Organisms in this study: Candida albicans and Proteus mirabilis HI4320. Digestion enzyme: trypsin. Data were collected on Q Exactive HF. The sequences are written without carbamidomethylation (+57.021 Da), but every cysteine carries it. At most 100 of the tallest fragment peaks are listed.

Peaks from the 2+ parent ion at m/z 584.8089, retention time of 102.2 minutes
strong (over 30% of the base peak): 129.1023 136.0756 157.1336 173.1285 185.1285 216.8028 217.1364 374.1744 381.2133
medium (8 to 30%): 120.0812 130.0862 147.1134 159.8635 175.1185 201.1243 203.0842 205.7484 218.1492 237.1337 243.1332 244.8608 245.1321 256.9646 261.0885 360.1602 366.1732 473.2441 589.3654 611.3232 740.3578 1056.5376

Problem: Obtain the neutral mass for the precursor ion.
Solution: 1167.603 Da, i.e. (m/z − 1.00728) × 2.

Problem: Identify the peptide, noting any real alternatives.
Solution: IAMLEMVYAK, 99%

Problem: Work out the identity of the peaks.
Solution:
129.1023: y1-H2O+
130.0862: y1-NH3+
136.0756: imm. Y
147.1134: y1+
157.1336: a2+
185.1285: b2+
201.1243: y2-NH3+
203.0842: int AM
217.1364: int ML-CO
218.1492: y2+
243.1332: int LE
245.1321: int ML
261.0885: int EM
360.1602: int EMV
374.1744: int MLE
381.2133: y3+
473.2441: int LEMV
611.3232: y5+
740.3578: y6+

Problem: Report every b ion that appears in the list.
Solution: b2.

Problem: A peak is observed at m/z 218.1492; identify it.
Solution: You are looking at y2+ at m/z 218.1492, which corresponds to the last 2 residues (AK), charge 1+.